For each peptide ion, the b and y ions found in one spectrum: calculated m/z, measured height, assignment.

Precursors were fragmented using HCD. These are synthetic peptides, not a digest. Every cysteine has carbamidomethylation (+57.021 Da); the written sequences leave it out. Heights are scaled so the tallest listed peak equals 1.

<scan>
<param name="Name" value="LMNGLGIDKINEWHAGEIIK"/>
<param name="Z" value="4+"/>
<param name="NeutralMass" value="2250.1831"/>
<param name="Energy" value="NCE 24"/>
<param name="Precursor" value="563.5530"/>
<x>147.113 245.132 359.175 384.224 477.264 574.977 612.672 630.382 631.679 655.349 669.693 713.374 767.441 776.910 861.962 996.504</x>
<height>0.021 0.096 0.011 0.011 0.032 0.043 0.032 0.032 0.117 0.021 1.000 0.330 0.011 0.032 0.096 0.011</height>
<ion>"y1" "b2" "b3" "y7++" "y8++" "y15+++" "y16+++" "y6" "y17+++" "y11++" "y18+++" "y19+++" "y7" "y13++" "y15++" "b18++"</ion>
</scan>

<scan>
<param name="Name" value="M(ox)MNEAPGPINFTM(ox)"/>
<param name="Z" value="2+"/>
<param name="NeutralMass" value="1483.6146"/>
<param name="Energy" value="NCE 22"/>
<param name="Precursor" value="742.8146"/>
<x>166.053 267.101 279.083 393.126 414.169 522.169 528.212 593.206 690.259 738.349 747.280 795.371 892.423 957.417 963.460 1071.460 1218.528 1319.576</x>
<height>0.260 0.270 0.090 0.040 0.120 0.170 0.160 0.570 0.030 0.070 0.040 0.050 1.000 0.130 0.140 0.060 0.100 0.070</height>
<ion>"y1" "y2" "b2" "b3" "y3" "b4" "y4" "b5" "b6" "y6" "b7" "y7" "y8" "b9" "y9" "b10" "b11" "b12"</ion>
</scan>

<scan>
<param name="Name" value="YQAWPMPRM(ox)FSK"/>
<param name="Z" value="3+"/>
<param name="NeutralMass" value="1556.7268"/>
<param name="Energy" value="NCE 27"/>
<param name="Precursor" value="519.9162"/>
<x>147.113 234.145 292.129 363.166 391.205 456.725 505.252 549.246 598.291 633.810 646.298 697.839 781.403 912.443 1009.496</x>
<height>0.060 0.020 0.380 0.110 0.030 0.020 1.000 0.010 0.280 0.890 0.040 0.160 0.100 0.030 0.250</height>
<ion>"y1" "y2" "b2" "b3" "y6++" "y7++" "y8++" "b4" "y9++" "y10++" "b5" "y11++" "y6" "y7" "y8"</ion>
</scan>

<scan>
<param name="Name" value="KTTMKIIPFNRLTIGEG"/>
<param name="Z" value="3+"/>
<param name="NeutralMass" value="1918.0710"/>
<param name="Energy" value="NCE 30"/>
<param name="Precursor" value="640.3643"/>
<x>205.082 230.150 262.103 352.212 408.754 462.238 552.296 590.333 608.838 665.887 703.417 722.429 772.953 816.501 829.495 845.471 858.005 859.463 895.995 922.527 1006.532 1103.584 1216.668</x>
<height>0.080 0.050 0.180 0.120 0.210 0.140 0.350 0.280 0.110 0.060 0.380 0.050 0.310 0.410 0.300 0.060 0.430 0.300 0.130 0.130 0.210 1.000 0.090</height>
<ion>"y2" "b2" "y3" "b6++" "b7++" "b4" "y10++" "b5" "y11++" "b11++" "b6" "b12++" "b13++" "b7" "b14++" "y15++" "b15++" "y8" "y16++" "b16++" "y9" "y10" "y11"</ion>
</scan>

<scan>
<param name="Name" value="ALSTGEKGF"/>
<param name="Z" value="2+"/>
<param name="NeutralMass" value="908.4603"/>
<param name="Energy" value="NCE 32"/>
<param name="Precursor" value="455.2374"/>
<x>166.086 185.128 223.108 272.160 319.661 351.203 480.245 537.267 638.314 725.346 744.389 838.430</x>
<height>0.090 0.650 0.070 0.080 0.040 0.740 0.120 0.510 0.300 1.000 0.020 0.040</height>
<ion>"y1" "b2" "y2" "b3" "y6++" "y3" "y4" "y5" "y6" "y7" "b8" "y8"</ion>
</scan>

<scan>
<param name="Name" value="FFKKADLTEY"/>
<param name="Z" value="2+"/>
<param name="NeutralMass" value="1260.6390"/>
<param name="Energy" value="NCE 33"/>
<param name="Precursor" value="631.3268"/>
<x>182.081 295.144 311.124 369.203 412.171 423.239 425.745 476.269 484.258 540.790 551.334 557.793 622.371 737.398 839.415 850.482 951.530 967.509 1080.572 1114.578</x>
<height>1.000 0.265 0.103 0.059 0.059 0.059 0.059 0.147 0.059 0.294 0.074 0.074 0.147 0.235 0.147 0.221 0.206 0.309 0.118 0.059</height>
<ion>"y1" "b2" "y2" "b6++" "y3" "b3" "b7++" "b8++" "y8++" "b9++" "b4" "y9++" "b5" "b6" "y7" "b7" "b8" "y8" "b9" "y9"</ion>
</scan>

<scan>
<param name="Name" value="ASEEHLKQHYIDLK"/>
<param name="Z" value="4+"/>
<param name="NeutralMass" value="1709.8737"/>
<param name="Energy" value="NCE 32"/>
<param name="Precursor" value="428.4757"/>
<x>147.113 159.076 260.197 375.224 394.719 432.247 446.226 475.261 488.308 518.275 522.795 530.762 547.286 579.338 647.867 651.371 712.388 788.430 916.489 1044.584</x>
<height>0.520 0.090 1.000 0.090 0.040 0.040 0.010 0.020 0.080 0.140 0.030 0.010 0.110 0.040 0.060 0.090 0.030 0.040 0.020 0.020</height>
<ion>"y1" "b2" "y2" "y3" "y6++" "y10+++" "b11+++" "y11+++" "y4" "y12+++" "y8++" "b9++" "y13+++" "y9++" "y10++" "y5" "y11++" "y6" "y7" "y8"</ion>
</scan>

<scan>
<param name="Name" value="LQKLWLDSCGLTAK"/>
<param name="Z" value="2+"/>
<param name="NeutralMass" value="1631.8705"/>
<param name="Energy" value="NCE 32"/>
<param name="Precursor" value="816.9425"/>
<x>147.113 218.150 242.150 319.198 370.245 432.282 483.329 489.303 575.782 632.324 649.334 669.408 696.371 736.366 760.401 782.492 851.393 964.477 984.551 1150.556 1201.603 1263.640 1314.688 1391.735</x>
<height>0.100 0.120 0.620 0.200 0.200 0.040 0.560 0.140 0.020 0.020 0.110 0.120 0.320 0.370 0.030 0.070 0.440 0.610 0.020 1.000 0.030 0.500 0.010 0.230</height>
<ion>"y1" "y2" "b2" "y3" "b3" "y4" "b4" "y5" "y10++" "y11++" "y6" "b5" "y12++" "y7" "y13++" "b6" "y8" "y9" "b8" "y10" "b10" "y11" "b11" "y12"</ion>
</scan>

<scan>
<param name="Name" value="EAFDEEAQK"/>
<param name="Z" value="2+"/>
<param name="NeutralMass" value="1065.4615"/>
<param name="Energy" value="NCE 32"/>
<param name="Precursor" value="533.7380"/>
<x>147.113 201.087 275.171 346.208 433.698 463.182 475.251 592.225 604.294 719.321 866.389 937.426</x>
<height>0.230 0.220 0.170 0.270 0.130 0.020 0.310 0.050 0.480 1.000 0.550 0.070</height>
<ion>"y1" "b2" "y2" "y3" "y7++" "b4" "y4" "b5" "y5" "y6" "y7" "y8"</ion>
</scan>